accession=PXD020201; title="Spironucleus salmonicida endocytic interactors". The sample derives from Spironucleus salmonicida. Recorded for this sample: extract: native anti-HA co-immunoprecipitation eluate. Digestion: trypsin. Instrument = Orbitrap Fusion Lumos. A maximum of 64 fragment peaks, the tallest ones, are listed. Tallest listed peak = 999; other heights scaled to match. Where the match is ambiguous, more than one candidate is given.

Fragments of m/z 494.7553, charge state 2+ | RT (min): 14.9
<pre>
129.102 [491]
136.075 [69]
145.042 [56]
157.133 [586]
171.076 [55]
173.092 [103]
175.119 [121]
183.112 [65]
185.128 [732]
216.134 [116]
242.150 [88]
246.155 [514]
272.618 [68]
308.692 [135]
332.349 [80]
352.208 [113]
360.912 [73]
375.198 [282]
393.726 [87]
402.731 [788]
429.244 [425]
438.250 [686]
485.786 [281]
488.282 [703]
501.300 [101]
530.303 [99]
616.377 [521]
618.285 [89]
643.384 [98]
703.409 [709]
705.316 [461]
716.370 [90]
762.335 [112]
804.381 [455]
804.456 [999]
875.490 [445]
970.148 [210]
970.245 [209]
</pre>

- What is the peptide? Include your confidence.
  AIVSQEEGR - 99%

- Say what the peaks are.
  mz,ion
157.133,a2
175.119,y1
185.128,b2
618.285,y5
705.316,y6
804.381,y7

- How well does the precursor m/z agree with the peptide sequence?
  Against the calculated m/z of 494.7565, the error is -2.5 ppm.

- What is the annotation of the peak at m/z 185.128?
  The peak at m/z 185.128 is the ion b2, which here means the first 2 residues (AI), charge 1+.

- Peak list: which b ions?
  b2.

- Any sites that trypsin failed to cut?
  None.